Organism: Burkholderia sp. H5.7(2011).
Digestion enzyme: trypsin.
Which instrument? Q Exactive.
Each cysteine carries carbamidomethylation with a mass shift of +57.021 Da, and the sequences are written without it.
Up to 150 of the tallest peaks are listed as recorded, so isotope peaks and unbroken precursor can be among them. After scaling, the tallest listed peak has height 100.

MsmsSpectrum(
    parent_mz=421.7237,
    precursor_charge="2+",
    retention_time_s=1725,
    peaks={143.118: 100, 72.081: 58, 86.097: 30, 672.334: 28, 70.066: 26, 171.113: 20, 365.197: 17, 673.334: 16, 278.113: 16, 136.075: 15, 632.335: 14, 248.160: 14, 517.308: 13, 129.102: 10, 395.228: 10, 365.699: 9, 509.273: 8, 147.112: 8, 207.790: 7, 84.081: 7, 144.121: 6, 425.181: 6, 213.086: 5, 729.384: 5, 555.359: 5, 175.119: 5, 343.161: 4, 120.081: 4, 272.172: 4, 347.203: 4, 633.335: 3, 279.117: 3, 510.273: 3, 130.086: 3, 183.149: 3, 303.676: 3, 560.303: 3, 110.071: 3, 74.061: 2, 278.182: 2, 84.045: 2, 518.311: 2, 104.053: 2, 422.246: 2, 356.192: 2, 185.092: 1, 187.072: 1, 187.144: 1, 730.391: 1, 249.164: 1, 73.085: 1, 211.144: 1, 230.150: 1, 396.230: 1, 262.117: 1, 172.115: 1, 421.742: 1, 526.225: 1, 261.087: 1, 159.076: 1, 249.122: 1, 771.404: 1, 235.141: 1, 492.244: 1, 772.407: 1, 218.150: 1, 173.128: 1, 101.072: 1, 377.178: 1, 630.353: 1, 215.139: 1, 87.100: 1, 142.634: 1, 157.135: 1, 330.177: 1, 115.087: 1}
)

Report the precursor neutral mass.
841.433 Da = 2 × (m/z − 1.00728).

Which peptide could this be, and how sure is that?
{"AVYNFTK": 0.99}

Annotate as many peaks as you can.
y(1) 147.112
y(2) 248.160
y(3) 395.228
y(4) 509.273
y(5) 672.334
y(6) 771.404
b(2) 171.113
y(1)-H2O 129.102
y(1)-NH3 130.086
y(2)-H2O 230.150
y(4)-NH3 492.244
a(2) 143.118
internal-FT 249.122
internal-NF 262.117
internal-YN 278.113
internal-VYN 377.178
internal-YNF 425.181
internal-YNFT 526.225
V immonium 72.081
T immonium 74.061
K-NH3 immonium 84.081
F immonium 120.081
Y immonium 136.075
V immonium isotope 73.085
a(2) isotope 144.121
b(2) isotope 172.115
y(2) isotope 249.164
internal-YN isotope 279.117
y(3) isotope 396.230
y(4) isotope 510.273
y(5) isotope 673.334
y(6) isotope 772.407

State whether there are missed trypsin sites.
The peptide contains none.

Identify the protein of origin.
Glutamate synthase [NADPH] large chain (JAO13_33755, A0A8I1ATF8, Burkholderia cepacia), residues 728 to 734; it is shared, with other genes numbering 20.